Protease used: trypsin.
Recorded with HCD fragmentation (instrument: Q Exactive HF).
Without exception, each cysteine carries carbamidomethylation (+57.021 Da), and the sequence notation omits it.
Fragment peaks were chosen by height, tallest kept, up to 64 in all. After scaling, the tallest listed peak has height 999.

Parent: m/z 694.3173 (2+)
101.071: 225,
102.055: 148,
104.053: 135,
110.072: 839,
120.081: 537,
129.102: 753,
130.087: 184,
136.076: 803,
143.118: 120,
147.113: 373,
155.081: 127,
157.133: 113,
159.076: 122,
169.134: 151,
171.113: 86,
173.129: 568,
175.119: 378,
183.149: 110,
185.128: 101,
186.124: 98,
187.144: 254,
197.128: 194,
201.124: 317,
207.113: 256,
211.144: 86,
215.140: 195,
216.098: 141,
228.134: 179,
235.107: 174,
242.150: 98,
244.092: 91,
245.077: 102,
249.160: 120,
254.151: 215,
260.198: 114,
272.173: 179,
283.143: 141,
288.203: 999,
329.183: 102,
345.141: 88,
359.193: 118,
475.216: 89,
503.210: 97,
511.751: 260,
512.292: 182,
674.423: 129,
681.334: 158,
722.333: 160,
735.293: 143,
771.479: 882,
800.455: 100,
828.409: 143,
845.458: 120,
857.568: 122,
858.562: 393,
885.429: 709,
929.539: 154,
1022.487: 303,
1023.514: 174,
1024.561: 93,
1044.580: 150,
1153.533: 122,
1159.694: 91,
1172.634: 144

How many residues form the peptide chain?
11 residues in total.

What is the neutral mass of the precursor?
1386.620 Da [(m/z − 1.00728) × 2].

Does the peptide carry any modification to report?
None to report.

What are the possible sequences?
AYMHGFFMDIR (confidence 99%)

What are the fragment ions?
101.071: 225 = none,
102.055: 148 = none,
104.053: 135 = imm(M),
110.072: 839 = imm(H),
120.081: 537 = imm(F),
129.102: 753 = none,
130.087: 184 = none,
136.076: 803 = imm(Y),
143.118: 120 = none,
147.113: 373 = none,
155.081: 127 = none,
157.133: 113 = none,
159.076: 122 = none,
169.134: 151 = none,
171.113: 86 = none,
173.129: 568 = none,
175.119: 378 = y1,
183.149: 110 = none,
185.128: 101 = none,
186.124: 98 = none,
187.144: 254 = none,
197.128: 194 = none,
201.124: 317 = none,
207.113: 256 = a2,
211.144: 86 = none,
215.140: 195 = none,
216.098: 141 = none,
228.134: 179 = none,
235.107: 174 = b2,
242.150: 98 = none,
244.092: 91 = none,
245.077: 102 = none,
249.160: 120 = none,
254.151: 215 = none,
260.198: 114 = none,
272.173: 179 = none,
283.143: 141 = none,
288.203: 999 = y2,
329.183: 102 = none,
345.141: 88 = b6-H2O++,
359.193: 118 = none,
475.216: 89 = a4,
503.210: 97 = b4,
511.751: 260 = y8++,
512.292: 182 = none,
674.423: 129 = none,
681.334: 158 = y5,
722.333: 160 = none,
735.293: 143 = none,
771.479: 882 = none,
800.455: 100 = none,
828.409: 143 = y6,
845.458: 120 = none,
857.568: 122 = none,
858.562: 393 = none,
885.429: 709 = y7,
929.539: 154 = none,
1022.487: 303 = y8,
1023.514: 174 = none,
1024.561: 93 = none,
1044.580: 150 = none,
1153.533: 122 = y9,
1159.694: 91 = none,
1172.634: 144 = none

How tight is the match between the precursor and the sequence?
Since the calculated m/z is 694.3179, the error works out to -0.9 ppm.

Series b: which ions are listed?
b2 and b4.